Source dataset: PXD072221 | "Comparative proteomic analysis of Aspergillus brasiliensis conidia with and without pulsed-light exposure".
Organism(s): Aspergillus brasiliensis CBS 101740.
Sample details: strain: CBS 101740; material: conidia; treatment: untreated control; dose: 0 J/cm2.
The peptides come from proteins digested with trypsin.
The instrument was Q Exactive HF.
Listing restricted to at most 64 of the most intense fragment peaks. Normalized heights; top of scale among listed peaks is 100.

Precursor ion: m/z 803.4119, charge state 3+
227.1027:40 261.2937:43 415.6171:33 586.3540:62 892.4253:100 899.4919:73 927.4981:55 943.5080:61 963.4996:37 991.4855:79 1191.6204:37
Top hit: AM(+15.99)REAGIFVPETFEDLPQTLK (0.90)
Mods: oxidation on M2
Precursor mass error: +1.9 ppm
Backbone bonds with an ion: 5 of 20
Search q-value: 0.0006
Protein: ATP citrate synthase (ASPBRDRAFT_113236, A0A1L9V0Q9)
Species: Aspergillus brasiliensis
Marked peaks:
227.1027 40 int(PE)
261.2937 43 ?
415.6171 33 ?
586.3540 62 y5+
892.4253 100 b8+
899.4919 73 ?
927.4981 55 b9-CH4SO+
943.5080 61 y8+
963.4996 37 a9+
991.4855 79 b9+
1191.6204 37 y10+